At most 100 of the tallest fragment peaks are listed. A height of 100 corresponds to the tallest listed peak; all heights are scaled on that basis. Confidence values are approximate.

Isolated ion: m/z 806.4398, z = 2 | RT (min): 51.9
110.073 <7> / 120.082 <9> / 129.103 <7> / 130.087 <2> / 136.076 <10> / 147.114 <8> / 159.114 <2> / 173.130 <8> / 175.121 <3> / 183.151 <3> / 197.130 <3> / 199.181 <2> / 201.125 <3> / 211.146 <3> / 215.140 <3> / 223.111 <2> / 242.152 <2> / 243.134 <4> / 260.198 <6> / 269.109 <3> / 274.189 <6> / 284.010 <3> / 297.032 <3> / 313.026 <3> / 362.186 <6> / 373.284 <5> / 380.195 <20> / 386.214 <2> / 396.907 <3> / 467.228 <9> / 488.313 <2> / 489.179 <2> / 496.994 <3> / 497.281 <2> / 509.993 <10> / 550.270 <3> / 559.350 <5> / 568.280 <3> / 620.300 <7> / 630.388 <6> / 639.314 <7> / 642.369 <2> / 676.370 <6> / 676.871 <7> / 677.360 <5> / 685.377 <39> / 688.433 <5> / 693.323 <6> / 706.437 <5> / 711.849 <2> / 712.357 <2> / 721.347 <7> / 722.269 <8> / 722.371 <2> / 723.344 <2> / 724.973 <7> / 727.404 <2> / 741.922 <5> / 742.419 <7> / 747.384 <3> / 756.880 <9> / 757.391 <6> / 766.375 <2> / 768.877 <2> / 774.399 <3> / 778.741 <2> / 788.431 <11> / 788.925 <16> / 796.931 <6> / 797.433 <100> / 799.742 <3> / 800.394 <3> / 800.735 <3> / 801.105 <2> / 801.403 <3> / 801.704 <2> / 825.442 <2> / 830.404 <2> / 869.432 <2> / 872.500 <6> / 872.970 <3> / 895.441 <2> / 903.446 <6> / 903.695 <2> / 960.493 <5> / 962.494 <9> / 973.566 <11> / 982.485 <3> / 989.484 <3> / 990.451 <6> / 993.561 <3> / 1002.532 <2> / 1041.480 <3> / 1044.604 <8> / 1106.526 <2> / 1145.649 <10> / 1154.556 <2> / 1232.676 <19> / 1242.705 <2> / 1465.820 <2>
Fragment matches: 147.114 -> y1 | 260.198 -> y2 | 373.284 -> y3 | 488.313 -> y4 | 559.350 -> y5 | 630.388 -> y6 | 973.566 -> y9 | 1044.604 -> y10 | 1145.649 -> y11 | 1232.676 -> y12 | 685.377 -> y13 2+ | 741.922 -> y14 2+ | 243.134 -> b2 | 380.195 -> b3 | 467.228 -> b4 | 568.280 -> b5 | 639.314 -> b6 | 982.485 -> b9 | 620.300 -> b12 2+ | 129.103 -> y1-H2O | 130.087 -> y1-NH3 | 676.370 -> y13-H2O 2+ | 676.871 -> y13-NH3 2+ | 1465.820 -> y14-NH3 | 362.186 -> b3-H2O | 550.270 -> b5-H2O | 215.140 -> a2 | 797.433 -> precursor-H2O 2+ | 110.073 -> imm(H) | 742.419 -> y14 2+ iso1
Peptide: ELHSTATQ(deam)LAADLLK
Match confidence: 99%
PTMs: deamidation on Q8
Formula: C70H118N18O25
Calculated mass: 1610.8516 Da
Backbone bonds with an ion: 12 of 14
Protein match: Alpha-catulin (CTNNAL1, Q9UBT7)
Position in protein: 396-410
Protein's organism: Homo sapiens
Neutral mass: 1610.865 Da
Residues the ladder does not order: T7-L9

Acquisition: Source species: Homo sapiens. The protein sample was treated with trypsin for digestion. Fragmentation method: HCD.